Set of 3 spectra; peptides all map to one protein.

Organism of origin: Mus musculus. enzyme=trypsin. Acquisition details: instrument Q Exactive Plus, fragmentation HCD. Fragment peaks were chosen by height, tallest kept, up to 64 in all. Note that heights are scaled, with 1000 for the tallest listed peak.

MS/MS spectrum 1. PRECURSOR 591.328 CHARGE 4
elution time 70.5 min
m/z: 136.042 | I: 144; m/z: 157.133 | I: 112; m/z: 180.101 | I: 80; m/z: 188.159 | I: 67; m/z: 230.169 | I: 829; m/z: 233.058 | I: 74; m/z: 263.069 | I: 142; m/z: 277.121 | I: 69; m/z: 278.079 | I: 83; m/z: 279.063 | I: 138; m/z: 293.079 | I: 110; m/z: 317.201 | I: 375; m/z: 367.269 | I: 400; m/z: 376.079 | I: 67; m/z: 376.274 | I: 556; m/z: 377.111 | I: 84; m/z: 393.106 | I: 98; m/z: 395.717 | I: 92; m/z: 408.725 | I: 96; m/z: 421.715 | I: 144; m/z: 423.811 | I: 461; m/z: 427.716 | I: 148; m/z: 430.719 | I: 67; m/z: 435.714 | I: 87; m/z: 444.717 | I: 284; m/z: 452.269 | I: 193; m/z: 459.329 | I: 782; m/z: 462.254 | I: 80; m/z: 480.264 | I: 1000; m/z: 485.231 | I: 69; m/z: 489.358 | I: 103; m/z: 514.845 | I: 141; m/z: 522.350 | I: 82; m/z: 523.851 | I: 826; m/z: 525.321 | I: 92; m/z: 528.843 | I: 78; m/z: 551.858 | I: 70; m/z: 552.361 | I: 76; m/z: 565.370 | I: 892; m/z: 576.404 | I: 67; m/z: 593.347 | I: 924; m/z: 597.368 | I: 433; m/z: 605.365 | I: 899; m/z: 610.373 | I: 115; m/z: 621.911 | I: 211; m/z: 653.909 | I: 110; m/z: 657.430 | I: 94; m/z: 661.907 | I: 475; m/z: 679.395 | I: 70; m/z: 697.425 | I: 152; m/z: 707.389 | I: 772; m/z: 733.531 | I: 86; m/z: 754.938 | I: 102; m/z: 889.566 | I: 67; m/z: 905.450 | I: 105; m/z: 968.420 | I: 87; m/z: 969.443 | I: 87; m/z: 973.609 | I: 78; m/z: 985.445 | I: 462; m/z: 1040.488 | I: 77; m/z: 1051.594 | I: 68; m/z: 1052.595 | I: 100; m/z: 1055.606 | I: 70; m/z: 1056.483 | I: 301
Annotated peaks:
intact tag: 230.169
M[Oxidation]D internal: 263.069
IM[Dioxidation] internal: 277.121
M[Dioxidation]E internal: 293.079
b1: 317.201
y2++: 367.269
y1: 376.274
NM[Oxidation]D internal: 377.111
y3++: 423.811
a2: 452.269
y4++: 459.329
b2-H2O: 462.254
b2: 480.264
y5-H2O++: 514.845
y5++: 523.851
b3: 593.347
y6++: 605.365
y7++: 661.907
a4: 679.395
y8++: 697.425
b4: 707.389
y2: 733.531
y9++: 754.938
b6-CH4SO: 905.450
b6: 969.443
b7: 1040.488
Interpretation: [TMT6plex]-SYLNM[Oxidation]DAIM[Dioxidation]EAIK[TMT6plex]K[TMT6plex] - 0.90

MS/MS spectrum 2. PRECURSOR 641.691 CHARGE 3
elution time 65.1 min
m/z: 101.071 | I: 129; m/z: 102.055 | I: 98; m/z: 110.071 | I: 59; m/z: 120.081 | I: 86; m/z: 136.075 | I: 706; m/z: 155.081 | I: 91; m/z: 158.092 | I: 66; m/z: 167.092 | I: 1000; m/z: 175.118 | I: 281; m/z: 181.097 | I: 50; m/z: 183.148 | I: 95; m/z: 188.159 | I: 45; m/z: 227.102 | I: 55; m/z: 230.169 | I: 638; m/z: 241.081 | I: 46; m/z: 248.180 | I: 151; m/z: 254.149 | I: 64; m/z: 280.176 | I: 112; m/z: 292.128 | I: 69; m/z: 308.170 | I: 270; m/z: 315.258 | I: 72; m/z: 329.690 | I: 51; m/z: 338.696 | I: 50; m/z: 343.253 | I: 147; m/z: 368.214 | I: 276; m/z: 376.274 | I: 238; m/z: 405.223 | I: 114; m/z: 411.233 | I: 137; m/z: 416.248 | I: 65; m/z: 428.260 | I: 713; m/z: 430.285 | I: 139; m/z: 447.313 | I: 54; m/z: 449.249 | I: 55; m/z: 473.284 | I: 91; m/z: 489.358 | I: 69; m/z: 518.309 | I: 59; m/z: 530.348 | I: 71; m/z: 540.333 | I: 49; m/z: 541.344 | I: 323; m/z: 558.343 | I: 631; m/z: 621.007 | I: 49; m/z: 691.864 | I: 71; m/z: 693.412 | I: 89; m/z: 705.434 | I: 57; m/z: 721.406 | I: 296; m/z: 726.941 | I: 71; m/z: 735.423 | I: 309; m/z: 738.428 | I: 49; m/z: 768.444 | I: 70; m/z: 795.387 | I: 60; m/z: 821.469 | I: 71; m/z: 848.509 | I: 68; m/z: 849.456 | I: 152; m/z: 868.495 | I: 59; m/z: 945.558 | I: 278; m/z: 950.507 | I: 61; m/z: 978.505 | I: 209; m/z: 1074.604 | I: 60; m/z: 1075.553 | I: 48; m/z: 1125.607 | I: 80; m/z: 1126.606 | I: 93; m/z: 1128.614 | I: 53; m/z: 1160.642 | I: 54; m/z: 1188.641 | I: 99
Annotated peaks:
imm. Q: 101.071
imm. E: 102.055
imm. H: 110.071
imm. Y: 136.075
PG internal: 155.081
y1-NH3: 158.092
y1: 175.118
EP internal: 227.102
intact tag: 230.169
PGV internal: 254.149
IH[Carbamidomethyl]-CO internal: 280.176
QY internal: 292.128
IH[Carbamidomethyl] internal: 308.170
a1: 315.258
b1: 343.253
y6++: 368.214
PIH[Carbamidomethyl] internal: 405.223
y4-NH3: 411.233
y7-NH3++: 416.248
y4: 428.260
b2: 430.285
y8++: 473.284
PIH[Carbamidomethyl]L internal: 518.309
a3: 530.348
b3-H2O: 540.333
y5: 541.344
b3: 558.343
b9++: 691.864
a4: 693.412
b4: 721.406
y6: 735.423
a5: 821.469
y7: 848.509
b5: 849.456
y8: 945.558
a6: 950.507
b6: 978.505
y9: 1074.604
b7: 1075.553
a8: 1160.642
b8: 1188.641
Interpretation: [TMT6plex]-LSQYQEPIH[Carbamidomethyl]LPGVR - 0.90

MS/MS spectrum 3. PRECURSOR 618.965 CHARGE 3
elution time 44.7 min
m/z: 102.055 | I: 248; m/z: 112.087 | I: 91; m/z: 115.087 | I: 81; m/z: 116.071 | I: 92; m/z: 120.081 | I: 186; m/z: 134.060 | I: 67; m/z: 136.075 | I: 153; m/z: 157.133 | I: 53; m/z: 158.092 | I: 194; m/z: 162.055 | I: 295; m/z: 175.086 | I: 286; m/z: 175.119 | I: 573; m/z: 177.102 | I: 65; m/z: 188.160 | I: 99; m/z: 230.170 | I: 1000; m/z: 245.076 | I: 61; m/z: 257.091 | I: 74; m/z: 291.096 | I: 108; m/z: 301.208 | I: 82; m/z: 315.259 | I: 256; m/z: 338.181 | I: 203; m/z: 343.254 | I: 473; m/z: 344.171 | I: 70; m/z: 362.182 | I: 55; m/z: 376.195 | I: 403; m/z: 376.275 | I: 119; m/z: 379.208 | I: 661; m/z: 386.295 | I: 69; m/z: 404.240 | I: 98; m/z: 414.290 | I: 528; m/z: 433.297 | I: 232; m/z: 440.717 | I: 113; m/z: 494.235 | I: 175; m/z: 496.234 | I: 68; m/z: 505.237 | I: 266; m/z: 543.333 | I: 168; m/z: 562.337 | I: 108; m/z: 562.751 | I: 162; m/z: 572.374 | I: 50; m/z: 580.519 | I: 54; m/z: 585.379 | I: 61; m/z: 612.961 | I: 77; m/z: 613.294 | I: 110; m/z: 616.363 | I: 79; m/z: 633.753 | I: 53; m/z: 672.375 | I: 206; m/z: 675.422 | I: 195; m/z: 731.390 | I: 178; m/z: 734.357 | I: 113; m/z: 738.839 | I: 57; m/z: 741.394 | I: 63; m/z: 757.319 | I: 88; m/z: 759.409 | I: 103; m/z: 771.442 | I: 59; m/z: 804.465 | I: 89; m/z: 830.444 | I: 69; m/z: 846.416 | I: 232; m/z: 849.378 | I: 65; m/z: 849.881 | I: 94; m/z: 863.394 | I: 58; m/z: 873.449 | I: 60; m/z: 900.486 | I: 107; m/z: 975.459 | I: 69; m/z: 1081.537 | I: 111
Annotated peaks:
imm. E: 102.055
imm. R-NH3: 112.087
imm. F: 120.081
y1-NH3: 158.092
y1: 175.119
intact tag: 230.170
DE internal: 245.076
a1: 315.259
b1: 343.254
y3-NH3: 362.182
y6++: 376.195
y3: 379.208
a2: 386.295
b2: 414.290
y7++: 440.717
y4: 494.235
y8-H2O++: 496.234
y8++: 505.237
y9++: 562.751
prec-H2O+++: 612.961
prec-NH3+++: 613.294
b3: 616.363
b4: 731.390
y6-NH3: 734.357
b10++: 738.839
b5: 846.416
y7-NH3: 863.394
b6: 975.459
Interpretation: [TMT6plex]-IAW[Oxidation]DDEETRDGFR - 0.90

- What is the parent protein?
  Propionyl-CoA carboxylase alpha chain, mitochondrial (Pcca, Q91ZA3).

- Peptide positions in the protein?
  SYLNMDAIMEAIKK (116-129), IAWDDEETRDGFR (227-239), LSQYQEPIHLPGVR (413-426).

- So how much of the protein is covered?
  They account for 41 of the protein's 724 residues (6%).